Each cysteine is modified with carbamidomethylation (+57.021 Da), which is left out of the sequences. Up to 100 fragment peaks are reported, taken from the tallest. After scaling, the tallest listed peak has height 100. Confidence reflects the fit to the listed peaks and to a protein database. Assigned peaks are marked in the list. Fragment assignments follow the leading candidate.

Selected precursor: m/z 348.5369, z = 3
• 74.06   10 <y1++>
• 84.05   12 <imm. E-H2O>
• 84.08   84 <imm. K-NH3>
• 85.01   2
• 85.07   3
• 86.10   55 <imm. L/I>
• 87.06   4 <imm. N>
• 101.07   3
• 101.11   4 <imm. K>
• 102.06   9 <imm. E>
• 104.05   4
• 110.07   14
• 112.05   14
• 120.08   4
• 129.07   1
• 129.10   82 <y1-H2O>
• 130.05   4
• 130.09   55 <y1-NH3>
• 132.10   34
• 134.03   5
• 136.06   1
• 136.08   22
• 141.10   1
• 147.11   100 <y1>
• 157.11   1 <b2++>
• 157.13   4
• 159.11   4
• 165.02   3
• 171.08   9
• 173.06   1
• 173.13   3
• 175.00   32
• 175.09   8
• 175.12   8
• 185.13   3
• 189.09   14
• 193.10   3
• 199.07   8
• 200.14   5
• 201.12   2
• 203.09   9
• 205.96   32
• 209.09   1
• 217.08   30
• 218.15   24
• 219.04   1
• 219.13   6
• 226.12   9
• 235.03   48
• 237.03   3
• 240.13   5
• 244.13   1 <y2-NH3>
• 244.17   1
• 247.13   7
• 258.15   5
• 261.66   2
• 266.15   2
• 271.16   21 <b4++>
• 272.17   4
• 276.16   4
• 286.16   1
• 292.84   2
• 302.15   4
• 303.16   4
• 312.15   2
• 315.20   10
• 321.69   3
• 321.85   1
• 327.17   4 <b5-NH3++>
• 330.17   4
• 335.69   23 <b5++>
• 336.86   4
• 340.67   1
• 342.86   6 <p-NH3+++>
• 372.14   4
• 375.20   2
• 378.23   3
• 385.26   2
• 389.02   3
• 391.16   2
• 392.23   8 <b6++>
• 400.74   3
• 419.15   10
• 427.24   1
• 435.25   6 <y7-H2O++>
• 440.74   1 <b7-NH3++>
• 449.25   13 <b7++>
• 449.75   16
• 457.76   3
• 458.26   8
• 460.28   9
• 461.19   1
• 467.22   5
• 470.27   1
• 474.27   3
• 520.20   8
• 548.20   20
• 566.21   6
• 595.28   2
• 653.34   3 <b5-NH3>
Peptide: RRIDEINK
P(correct): 95%
PTMs: none; Calculated mass: 1042.5883 Da; Matched intensity: 47%; Bond coverage: 5 of 7; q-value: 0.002; Protein match: Structural maintenance of chromosomes protein 1A (Smc1a, Q9CU62); Taxon: Mus musculus

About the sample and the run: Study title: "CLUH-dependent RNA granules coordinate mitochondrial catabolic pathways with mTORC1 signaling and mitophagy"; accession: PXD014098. The biological source of the sample is Mus musculus. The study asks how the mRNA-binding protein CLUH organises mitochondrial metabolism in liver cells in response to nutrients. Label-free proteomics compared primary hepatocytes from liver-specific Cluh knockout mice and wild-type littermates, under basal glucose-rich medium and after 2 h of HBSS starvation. Digestion: trypsin. Instrument and fragmentation method: Q Exactive, HCD.